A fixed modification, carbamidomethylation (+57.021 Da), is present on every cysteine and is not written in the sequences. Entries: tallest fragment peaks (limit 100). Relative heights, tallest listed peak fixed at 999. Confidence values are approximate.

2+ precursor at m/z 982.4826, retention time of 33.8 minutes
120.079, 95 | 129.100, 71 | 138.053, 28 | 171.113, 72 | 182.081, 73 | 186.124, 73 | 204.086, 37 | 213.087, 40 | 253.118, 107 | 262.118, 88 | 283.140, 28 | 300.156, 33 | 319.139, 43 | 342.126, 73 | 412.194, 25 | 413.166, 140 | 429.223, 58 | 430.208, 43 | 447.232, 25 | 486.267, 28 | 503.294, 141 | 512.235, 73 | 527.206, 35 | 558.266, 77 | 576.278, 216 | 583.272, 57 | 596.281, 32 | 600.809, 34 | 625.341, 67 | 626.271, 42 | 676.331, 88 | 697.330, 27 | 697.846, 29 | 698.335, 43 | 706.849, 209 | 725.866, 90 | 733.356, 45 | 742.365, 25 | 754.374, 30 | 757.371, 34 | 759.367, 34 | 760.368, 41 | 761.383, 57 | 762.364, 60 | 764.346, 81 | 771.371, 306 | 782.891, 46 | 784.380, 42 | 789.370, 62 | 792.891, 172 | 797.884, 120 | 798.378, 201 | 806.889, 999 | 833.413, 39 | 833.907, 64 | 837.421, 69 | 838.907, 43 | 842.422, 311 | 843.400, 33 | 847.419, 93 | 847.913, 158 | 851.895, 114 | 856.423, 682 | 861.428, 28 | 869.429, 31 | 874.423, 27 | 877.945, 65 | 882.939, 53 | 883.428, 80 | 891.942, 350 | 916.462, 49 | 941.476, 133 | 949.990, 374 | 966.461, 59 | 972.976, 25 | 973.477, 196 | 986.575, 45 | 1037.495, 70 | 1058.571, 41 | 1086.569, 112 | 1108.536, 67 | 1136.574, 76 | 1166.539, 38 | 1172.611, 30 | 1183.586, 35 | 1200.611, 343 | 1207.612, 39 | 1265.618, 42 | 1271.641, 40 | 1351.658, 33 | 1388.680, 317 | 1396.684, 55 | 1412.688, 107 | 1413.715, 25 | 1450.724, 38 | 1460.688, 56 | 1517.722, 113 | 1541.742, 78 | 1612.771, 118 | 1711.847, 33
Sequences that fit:
1. FNGKEPSRGINPDEAVAY [99%]
Monoisotopic mass: 1962.9436 Da
Bonds covered: 14 of 17
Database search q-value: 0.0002
Taxon: Homo sapiens
Observed mass: 1962.951 Da
Fragment ions:
ion	m/z
b(15)²⁺	806.89
b(16)²⁺	856.42
b(17)²⁺	891.94
b(11)	1200.61
y(13)	1388.68
b(14)²⁺	771.37
b(5)	576.28
b(13)²⁺	706.85
b(15)-NH3²⁺	798.38
b(9)	973.48
b(16)-NH3²⁺	847.91
internal-PDEA	413.17
b(15)-H2O²⁺	797.88
b(15)	1612.77
y(14)	1517.72
b(10)	1086.57
y(2)	253.12
b(13)	1412.69
immonium F	120.08
b(16)-H2O²⁺	847.42
b(2)	262.12
y(7)	764.35
b(17)-NH3²⁺	883.43
b(14)	1541.74
b(5)-H2O	558.27
internal-GK	186.12
internal-PDEAV	512.24
y(1)	182.08
internal-GI	171.11
internal-PSRGIN	625.34
b(14)-H2O²⁺	762.36
b(4)-H2O	429.22
internal-PDEAVA	583.27
b(17)-H2O²⁺	882.94
b(8)	916.46
b(13)-NH3²⁺	698.34
b(4)-NH3	430.21
b(3)	319.14
b(7)	760.37
a(10)	1058.57
internal-PD	213.09
b(11)-NH3	1183.59
b(11)²⁺	600.81
y(14)²⁺	759.37
b(16)	1711.85
internal-EAV	300.16
a(11)	1172.61
b(13)-H2O²⁺	697.85
b(4)	447.23

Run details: The sample under study is from Homo sapiens. The study asks whether arginines in the RG-rich regions of the human RNA-binding protein PRRC2B are methylated. HA-tagged PRRC2B was immunoprecipitated from transfected HEK 293T cells, digested with chymotrypsin and analysed by LC-MS/MS to map methylated arginines. Conditions of this sample: strain: HEK 293T; extract: chymotrypsin digest. Digestion protease: chymotrypsin. Instrument: Q Exactive (fragmentation by HCD).